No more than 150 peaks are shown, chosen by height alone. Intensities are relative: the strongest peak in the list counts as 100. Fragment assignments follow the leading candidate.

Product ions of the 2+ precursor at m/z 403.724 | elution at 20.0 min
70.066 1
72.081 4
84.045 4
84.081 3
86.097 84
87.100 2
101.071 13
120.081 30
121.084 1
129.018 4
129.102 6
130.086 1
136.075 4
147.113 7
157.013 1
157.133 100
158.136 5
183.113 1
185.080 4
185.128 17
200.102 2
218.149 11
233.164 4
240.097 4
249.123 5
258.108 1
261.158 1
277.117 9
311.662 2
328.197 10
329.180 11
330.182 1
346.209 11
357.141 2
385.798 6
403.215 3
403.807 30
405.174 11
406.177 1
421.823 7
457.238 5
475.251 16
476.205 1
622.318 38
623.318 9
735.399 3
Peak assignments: y(1)+ +K = 147.113; y(2)+ +A = 218.149; y(3)+ +Q = 346.209; y(4)+ +E = 475.251; y(5)+ +F = 622.318; y(5)++ = 311.662; y(6)+ +L = 735.399; b(2)+ +AL = 185.128; y(1)-H2O+ = 129.102; y(1)-NH3+ = 130.086; y(3)-H2O+ = 328.197; y(3)-NH3+ = 329.180; y(4)-H2O+ = 457.238; a(2)+ = 157.133; internal QA = 200.102; internal LF-CO = 233.164; internal EQ-H2O = 240.097; internal FE-CO = 249.123; internal EQ = 258.108; internal LF = 261.158; internal FE = 277.117; internal FEQ = 405.174; imm. E-H2O = 84.045; imm. K-NH3 = 84.081; imm. L/I = 86.097; imm. Q = 101.071; imm. F = 120.081; imm. L/I isotope = 87.100; imm. F isotope = 121.084; a(2)+ isotope = 158.136; y(3)-NH3+ isotope = 330.182; internal FEQ isotope = 406.177; y(5)+ isotope = 623.318
Putative IDs:
1. ALFEQAK | 0.99
Chemical formula: C37H59N9O11
Explained intensity: 86%
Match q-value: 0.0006
Neutral mass: 805.433 Da
Residues the ladder does not order: none

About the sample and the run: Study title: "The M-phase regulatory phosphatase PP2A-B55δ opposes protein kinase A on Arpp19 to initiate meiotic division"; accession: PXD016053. Source organism: Xenopus laevis. Proteolytic enzyme: trypsin. MS/MS acquired on Q Exactive Plus.